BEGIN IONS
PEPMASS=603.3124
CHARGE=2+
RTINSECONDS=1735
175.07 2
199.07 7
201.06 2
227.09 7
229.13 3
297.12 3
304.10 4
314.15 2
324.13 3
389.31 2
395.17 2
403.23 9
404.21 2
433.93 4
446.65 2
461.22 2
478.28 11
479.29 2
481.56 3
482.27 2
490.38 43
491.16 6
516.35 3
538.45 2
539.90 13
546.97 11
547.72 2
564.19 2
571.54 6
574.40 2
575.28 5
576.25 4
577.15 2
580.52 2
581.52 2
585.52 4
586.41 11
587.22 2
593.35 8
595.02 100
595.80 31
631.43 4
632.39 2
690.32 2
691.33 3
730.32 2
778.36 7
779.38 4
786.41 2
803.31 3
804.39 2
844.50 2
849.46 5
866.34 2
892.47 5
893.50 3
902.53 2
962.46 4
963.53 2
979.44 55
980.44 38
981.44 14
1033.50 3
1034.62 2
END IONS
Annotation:
- 175.07: y1 +R
- 304.10: y2 +E
- 403.23: y3 +V
- 516.35: y4 +I
- 631.43: y5 +D
- 778.36: y6 +M[Oxidation]
- 892.47: y7 +N
- 979.44: y8 +S
- 490.38: y8++
- 546.97: y9++ +I
- 227.09: b2 +II
- 575.28: b5 +SNM[Oxidation]
- 690.32: b6 +D
- 803.31: b7 +I
- 962.46: y8-NH3
- 786.41: b7-NH3
- 199.07: a2
- 404.21: y3 M+1
- 779.38: y6 M+1
- 804.39: b7 M+1
- 893.50: y7 M+1
- 963.53: y8-NH3 M+1
- 980.44: y8 M+1
Possible peptides:
1. IISNM[Oxidation]DIVER - confident
Mods: oxidation on M5; Calculated monoisotopic mass: 1204.6122 Da; Error: -1.6 ppm; Matched intensity: 44%; Backbone bonds with an ion: 9 of 9; Observed mass: 1204.610 Da

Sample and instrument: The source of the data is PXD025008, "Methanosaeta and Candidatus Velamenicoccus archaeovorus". Enzymatic digestion was performed using trypsin. Instrument = LTQ Orbitrap Velos; fragmentation = CID. Fragment masses are of low resolution, good to about 0.5 m/z.